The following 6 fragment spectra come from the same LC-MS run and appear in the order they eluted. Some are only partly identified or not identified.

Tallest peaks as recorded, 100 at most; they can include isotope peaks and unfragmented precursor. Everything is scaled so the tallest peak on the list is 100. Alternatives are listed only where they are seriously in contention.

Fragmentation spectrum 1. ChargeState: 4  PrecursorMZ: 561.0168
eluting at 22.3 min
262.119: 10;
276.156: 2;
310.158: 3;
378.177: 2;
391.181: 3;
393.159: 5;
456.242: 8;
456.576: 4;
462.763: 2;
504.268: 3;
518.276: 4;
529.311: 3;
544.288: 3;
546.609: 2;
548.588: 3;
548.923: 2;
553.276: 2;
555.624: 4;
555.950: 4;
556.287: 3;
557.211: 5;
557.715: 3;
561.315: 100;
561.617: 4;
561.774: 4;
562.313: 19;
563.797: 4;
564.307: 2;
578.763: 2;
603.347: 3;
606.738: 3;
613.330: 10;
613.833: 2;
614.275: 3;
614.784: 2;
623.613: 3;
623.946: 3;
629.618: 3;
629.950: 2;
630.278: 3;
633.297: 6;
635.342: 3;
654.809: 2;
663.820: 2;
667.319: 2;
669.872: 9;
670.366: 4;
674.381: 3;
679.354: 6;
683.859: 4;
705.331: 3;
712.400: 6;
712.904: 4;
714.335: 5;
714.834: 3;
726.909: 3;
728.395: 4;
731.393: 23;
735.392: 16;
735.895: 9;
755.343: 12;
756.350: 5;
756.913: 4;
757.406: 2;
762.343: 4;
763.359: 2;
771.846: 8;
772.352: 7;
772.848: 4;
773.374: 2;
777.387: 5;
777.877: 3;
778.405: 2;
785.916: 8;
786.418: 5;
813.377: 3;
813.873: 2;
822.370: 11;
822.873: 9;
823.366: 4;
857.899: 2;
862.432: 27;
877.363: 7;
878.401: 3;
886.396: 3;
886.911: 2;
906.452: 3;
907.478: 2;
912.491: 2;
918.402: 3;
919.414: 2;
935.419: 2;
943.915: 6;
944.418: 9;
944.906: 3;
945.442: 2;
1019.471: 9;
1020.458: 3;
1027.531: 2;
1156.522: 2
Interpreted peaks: 755.343 (y5), 822.370 (y13^2), 822.873 (y13^2 13C), 1019.471 (y7), 944.418 (y16^2 13C), 771.846 (y12^2), 772.352 (y12^2 13C), 943.915 (y16^2), 714.335 (y11^2), 756.350 (y5 13C), 772.848 (y12^2 13C2), 614.275 (y9^2), 714.834 (y11^2 13C), 918.402 (y6), 886.396 (y15^2), 705.331 (y11-H2O^2), 813.377 (y13-H2O^2), 629.618 (y16^3), 548.588 (y13^3), 578.763 (y8^2), 667.319 (y17^3), 935.419 (y16-NH3^2), 629.950 (y16^3 13C), 857.899 (y14^2), 548.923 (y13^3 13C), 663.820 (y10^2), 378.177 (y5^2), 919.414 (y6 13C), 654.809 (y10-H2O^2), 1156.522 (y8), 813.873 (y13-H2O^2 13C)
Candidate: GALLN[Deamidated]GATDTVAHTYPHC[Carbamidomethyl]WR, 90%
Calculated mass: 2240.0433 Da
Error: -2.3 ppm
Observed mass: 2240.038 Da

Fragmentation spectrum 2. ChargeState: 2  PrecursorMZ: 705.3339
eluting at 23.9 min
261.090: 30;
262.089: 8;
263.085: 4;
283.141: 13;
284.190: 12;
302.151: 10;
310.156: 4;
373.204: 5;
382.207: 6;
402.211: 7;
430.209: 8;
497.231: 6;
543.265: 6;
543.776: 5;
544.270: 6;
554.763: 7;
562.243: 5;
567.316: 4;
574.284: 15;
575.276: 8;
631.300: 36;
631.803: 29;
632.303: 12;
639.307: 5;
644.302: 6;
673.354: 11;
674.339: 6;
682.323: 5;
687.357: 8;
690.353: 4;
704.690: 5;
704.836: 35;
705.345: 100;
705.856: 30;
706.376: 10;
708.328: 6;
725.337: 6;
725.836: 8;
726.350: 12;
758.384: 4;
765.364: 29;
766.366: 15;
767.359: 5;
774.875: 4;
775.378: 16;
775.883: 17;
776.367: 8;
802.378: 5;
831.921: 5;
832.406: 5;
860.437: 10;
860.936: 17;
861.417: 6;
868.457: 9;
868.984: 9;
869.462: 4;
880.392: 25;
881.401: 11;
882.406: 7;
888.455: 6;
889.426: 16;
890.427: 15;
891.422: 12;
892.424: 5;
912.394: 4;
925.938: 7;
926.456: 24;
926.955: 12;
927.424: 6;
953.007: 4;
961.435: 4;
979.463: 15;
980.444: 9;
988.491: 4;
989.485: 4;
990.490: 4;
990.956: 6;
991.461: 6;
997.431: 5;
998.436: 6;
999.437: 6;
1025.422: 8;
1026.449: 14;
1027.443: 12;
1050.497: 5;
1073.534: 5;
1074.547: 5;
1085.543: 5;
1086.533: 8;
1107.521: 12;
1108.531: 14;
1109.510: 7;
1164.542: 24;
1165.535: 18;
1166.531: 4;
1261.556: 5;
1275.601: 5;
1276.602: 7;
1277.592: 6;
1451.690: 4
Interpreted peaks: 631.300 (y12^2), 704.836 (precursor^2), 631.803 (y12^2 13C), 765.364 (y6), 880.392 (y7), 1164.542 (y11), 1165.535 (y11 13C), 766.366 (y6 13C), 979.463 (y8), 1108.531 (y10 13C), 283.141 (internal-PGGA), 1107.521 (y10), 632.303 (y12^2 13C2), 881.401 (y7 13C), 302.151 (b3), 430.209 (b5), 882.406 (y7 13C2), 402.211 (a5), 382.207 (internal-PGGAV), 497.231 (internal-PGGAVD), 644.302 (b7), 1050.497 (y9), 1166.531 (y11 13C2)
Candidate: FPGGAVDGPSYWR as its M+1 isotope, 99%
Calculated mass: 1407.6571 Da
Observed mass: 1408.653 Da (M+1 peak)

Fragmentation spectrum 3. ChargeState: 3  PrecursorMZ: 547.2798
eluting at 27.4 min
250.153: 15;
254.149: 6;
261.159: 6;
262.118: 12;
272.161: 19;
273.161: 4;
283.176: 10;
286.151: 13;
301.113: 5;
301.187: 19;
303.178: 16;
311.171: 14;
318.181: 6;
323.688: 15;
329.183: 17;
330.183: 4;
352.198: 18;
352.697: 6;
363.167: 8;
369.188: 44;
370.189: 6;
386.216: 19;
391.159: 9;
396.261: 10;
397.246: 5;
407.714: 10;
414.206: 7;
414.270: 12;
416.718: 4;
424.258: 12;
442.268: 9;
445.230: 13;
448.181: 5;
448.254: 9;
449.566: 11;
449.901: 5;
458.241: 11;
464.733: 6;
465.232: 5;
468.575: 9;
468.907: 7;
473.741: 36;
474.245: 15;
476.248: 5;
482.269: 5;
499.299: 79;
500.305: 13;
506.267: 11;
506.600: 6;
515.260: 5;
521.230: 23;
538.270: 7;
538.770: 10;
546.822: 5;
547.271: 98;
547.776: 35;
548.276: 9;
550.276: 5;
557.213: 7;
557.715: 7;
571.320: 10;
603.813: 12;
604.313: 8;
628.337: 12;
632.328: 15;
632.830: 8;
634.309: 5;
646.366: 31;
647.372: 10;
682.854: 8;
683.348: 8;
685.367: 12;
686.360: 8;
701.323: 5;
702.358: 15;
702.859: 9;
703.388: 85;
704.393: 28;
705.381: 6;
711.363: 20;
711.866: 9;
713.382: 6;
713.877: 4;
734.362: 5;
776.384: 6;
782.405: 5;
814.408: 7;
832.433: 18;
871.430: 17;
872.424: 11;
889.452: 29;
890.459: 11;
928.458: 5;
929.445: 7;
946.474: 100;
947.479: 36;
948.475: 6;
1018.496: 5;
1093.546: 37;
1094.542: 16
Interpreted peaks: 946.474 (b10), 703.388 (b8), 1093.546 (b11), 947.479 (b10 13C), 646.366 (b7), 889.452 (b9), 704.393 (b8 13C), 272.161 (b3), 329.183 (b4), 871.430 (b9-H2O), 1094.542 (b11 13C), 303.178 (y2), 311.171 (b4-H2O), 286.151 (y2-NH3), 424.258 (b5-H2O), 685.367 (b8-H2O), 628.337 (b7-H2O), 890.459 (b9 13C), 647.372 (b7 13C), 571.320 (b6-H2O), 442.268 (b5), 948.475 (b10 13C2), 254.149 (b3-H2O), 928.458 (b10-H2O), 734.362 (y6-NH3), 330.183 (b4 13C)
Candidate: LGTGLFGGE[Carbamidomethyl]GFIMQR, 40%; LGTGLFGGEGFIM[Carbamidomethyl]QR, 25%
Same sequence; the site is what is uncertain.
Observed mass: 1638.818 Da

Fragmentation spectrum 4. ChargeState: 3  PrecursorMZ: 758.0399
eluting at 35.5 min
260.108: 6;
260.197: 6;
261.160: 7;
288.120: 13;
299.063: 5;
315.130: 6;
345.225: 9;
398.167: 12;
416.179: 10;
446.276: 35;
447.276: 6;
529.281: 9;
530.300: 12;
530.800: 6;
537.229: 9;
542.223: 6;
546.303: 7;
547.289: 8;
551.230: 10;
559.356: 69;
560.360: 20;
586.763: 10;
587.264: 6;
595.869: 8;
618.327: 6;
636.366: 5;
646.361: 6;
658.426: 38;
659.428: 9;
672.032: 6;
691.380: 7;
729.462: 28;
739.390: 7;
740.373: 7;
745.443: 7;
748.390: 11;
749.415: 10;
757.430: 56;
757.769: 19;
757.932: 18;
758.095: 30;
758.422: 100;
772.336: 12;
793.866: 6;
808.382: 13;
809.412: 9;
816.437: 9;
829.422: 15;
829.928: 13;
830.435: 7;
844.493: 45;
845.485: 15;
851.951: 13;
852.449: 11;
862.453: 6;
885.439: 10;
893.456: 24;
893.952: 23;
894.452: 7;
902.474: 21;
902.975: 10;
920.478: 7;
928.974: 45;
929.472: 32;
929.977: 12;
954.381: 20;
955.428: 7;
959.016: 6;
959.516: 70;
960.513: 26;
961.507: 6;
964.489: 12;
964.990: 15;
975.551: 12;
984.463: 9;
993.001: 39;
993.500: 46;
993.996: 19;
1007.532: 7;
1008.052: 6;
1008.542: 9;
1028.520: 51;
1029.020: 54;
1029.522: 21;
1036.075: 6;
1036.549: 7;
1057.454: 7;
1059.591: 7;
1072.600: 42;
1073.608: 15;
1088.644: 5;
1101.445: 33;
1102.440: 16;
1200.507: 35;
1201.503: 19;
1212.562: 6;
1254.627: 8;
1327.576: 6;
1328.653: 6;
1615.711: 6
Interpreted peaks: 959.516 (y9), 559.356 (y5), 1029.020 (y20^2 13C), 1028.520 (y20^2), 993.500 (y19^2 13C), 928.974 (y17^2), 844.493 (y8), 1072.600 (y10), 993.001 (y19^2), 658.426 (y6), 1200.507 (b12), 446.276 (y4), 1101.445 (b11), 929.472 (y17^2 13C), 729.462 (y7), 960.513 (y9 13C), 893.456 (y16^2), 893.952 (y16^2 13C), 1029.522 (y20^2 13C2), 560.360 (y5 13C), 954.381 (b10), 1201.503 (b12 13C), 993.996 (y19^2 13C2), 1102.440 (b11 13C), 1073.608 (y10 13C), 964.990 (y18^2 13C), 829.422 (y15^2), 829.928 (y15^2 13C), 288.120 (b3), 964.489 (y18^2), 398.167 (b5-H2O), 929.977 (y17^2 13C2), 416.179 (b5), 659.428 (y6 13C), 345.225 (y3), 830.435 (y15^2 13C2), 894.452 (y16^2 13C2), 447.276 (y4 13C)
Candidate: SEAGAAQSTEFVLDDAVITLGR plus a sodium ion in place of a proton (+21.982 Da), site not determined, 90%
Observed mass: 2271.098 Da

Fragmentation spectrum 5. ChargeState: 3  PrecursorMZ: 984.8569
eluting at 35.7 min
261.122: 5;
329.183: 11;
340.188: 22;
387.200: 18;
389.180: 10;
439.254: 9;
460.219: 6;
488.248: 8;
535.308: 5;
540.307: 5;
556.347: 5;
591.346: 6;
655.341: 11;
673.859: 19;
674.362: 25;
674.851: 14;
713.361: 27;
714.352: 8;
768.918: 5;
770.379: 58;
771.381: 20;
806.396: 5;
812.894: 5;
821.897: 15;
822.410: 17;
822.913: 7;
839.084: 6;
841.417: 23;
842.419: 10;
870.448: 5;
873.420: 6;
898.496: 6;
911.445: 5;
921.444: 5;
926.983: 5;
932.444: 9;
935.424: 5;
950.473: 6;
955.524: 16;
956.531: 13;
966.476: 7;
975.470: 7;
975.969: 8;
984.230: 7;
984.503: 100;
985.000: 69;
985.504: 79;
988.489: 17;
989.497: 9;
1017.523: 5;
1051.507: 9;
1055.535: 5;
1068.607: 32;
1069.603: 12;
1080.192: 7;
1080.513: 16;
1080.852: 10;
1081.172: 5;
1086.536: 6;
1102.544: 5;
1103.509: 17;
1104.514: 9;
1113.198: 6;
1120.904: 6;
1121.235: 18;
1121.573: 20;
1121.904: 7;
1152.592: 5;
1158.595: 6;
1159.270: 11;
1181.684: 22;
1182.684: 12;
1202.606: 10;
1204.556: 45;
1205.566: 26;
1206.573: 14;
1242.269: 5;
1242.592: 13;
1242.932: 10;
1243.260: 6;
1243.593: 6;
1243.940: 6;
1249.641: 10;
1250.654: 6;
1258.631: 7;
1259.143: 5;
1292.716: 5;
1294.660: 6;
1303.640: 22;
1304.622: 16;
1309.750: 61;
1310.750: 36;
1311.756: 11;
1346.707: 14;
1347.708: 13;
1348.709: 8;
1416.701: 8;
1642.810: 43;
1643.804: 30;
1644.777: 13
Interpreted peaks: 1309.750 (b13), 770.379 (y8), 1204.556 (y12), 1642.810 (y16), 1310.750 (b13 13C), 1068.607 (b11), 1643.804 (y16 13C), 713.361 (y7), 1205.566 (y12 13C), 841.417 (y9), 1303.640 (y13), 1181.684 (b12), 340.188 (internal-PEL), 771.381 (y8 13C), 387.200 (y3), 988.489 (y10), 1103.509 (y11), 955.524 (b10), 821.897 (y16^2), 1206.573 (y12 13C2), 956.531 (b10 13C), 1182.684 (b12 13C), 1069.603 (b11 13C), 1311.756 (b13 13C2), 842.419 (y9 13C), 989.497 (y10 13C), 1104.514 (y11 13C), 439.254 (internal-PELV), 488.248 (y4), 1416.701 (y14), 591.346 (b12^2), 898.496 (b9), 556.347 (b6), 540.307 (internal-PELVT), 812.894 (y16-H2O^2), 1292.716 (b13-NH3)
Candidate: KGISGIVDQGLLQPELVTDFAGPAGTPDR as its M+1 isotope, 99%
Calculated mass: 2950.5400 Da
Observed mass: 2951.549 Da (M+1 peak)

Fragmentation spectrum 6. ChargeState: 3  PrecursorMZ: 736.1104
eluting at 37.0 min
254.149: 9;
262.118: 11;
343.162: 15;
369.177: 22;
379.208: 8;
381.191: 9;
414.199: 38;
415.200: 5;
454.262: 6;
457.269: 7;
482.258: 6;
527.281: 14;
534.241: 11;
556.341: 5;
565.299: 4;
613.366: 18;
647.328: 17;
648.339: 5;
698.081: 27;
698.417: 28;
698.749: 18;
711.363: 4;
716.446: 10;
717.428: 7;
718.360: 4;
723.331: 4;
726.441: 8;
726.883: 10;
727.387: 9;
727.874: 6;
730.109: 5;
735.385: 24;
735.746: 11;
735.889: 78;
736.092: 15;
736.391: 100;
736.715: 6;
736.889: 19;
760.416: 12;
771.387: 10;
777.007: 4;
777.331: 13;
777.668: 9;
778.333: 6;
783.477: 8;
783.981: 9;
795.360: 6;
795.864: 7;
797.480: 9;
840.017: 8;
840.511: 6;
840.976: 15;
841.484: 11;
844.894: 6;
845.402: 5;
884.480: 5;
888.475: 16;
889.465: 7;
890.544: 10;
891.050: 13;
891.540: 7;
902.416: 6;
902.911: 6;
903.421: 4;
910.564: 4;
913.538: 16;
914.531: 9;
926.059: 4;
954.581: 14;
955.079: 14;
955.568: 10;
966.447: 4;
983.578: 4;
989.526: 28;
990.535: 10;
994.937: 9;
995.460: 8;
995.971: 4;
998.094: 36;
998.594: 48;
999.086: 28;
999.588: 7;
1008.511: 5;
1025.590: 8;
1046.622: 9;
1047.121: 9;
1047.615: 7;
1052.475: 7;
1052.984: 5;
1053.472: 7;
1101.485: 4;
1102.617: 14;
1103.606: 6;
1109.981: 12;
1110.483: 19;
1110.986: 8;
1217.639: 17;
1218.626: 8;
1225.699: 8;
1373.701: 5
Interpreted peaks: 998.594 (y19^2 13C), 998.094 (y19^2), 698.417 (y20^3 13C), 698.081 (y20^3), 698.749 (y20^3 13C2), 954.581 (y18^2), 955.079 (y18^2 13C), 527.281 (b6), 891.050 (y16^2 13C), 716.446 (y6), 890.544 (y16^2), 783.981 (y14^2 13C), 1047.121 (y20^2 13C), 1046.622 (y20^2), 783.477 (y14^2), 840.017 (y15^2), 1047.615 (y20^2 13C2), 730.109 (precursor-NH3^3), 926.059 (y17^2)
Candidate: LPSGATIVVRVEPAVPLFAIR as its M+1 isotope, 90%
Calculated mass: 2204.3045 Da
Observed mass: 2205.309 Da (M+1 peak)

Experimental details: The sample comes from Myxococcus xanthus. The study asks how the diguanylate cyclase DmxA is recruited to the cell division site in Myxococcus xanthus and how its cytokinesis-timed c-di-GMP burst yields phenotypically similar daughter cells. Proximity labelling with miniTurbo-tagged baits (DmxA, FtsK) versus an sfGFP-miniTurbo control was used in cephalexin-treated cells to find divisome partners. The sample: material: cells; treatment: biotin 100 µM and cephalexin 35 µg/ml; time: 4 h; medium: 1% CTT liquid medium; extract: streptavidin enrichment of biotinylated proteins, on-bead tryptic digest. Digestion of the proteins employed trypsin. Acquisition: HCD on Orbitrap Exploris 480.